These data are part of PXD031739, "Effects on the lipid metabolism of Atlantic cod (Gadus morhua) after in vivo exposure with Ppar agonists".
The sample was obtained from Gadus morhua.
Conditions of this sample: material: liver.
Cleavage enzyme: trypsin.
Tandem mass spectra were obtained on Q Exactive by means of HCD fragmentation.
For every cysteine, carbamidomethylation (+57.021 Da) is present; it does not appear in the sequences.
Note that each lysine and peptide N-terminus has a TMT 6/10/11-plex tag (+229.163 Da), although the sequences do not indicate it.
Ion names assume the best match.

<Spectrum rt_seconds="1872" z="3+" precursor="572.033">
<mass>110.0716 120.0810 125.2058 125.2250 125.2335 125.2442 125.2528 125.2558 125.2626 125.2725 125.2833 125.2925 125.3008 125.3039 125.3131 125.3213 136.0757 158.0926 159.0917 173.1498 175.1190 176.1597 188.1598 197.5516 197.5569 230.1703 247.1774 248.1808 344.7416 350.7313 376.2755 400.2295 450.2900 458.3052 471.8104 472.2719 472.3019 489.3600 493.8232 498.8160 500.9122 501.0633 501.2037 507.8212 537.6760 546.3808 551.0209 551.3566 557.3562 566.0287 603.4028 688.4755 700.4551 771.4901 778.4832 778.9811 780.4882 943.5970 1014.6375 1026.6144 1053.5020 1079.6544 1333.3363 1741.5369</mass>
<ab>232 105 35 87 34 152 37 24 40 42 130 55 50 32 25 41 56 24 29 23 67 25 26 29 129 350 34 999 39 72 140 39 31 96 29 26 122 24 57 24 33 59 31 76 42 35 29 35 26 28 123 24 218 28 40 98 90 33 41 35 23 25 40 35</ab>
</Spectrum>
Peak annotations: 230.1703 -> tag ion, 344.7416 -> b2²⁺, 350.7313 -> y5²⁺, 376.2755 -> y1, 472.3019 -> b5²⁺, 489.3600 -> y2, 498.8160 -> b6-H2O²⁺, 507.8212 -> b6²⁺, 546.3808 -> y3, 566.0287 -> parent-H2O³⁺, 603.4028 -> y4, 688.4755 -> b2, 700.4551 -> y5, 771.4901 -> y6, 943.5970 -> b5, 1014.6375 -> b6, 1026.6144 -> y9
Sequences that fit:
- KTPGTAPGGLK, 0.99
Modified residues: only the fixed ones; Calculated mass: 1713.0757 Da; From protein: Cordon-bleu WH2 repeat protein (A0A8C5A218); Order not fixed by the main ion series: K1-T2, P3-T5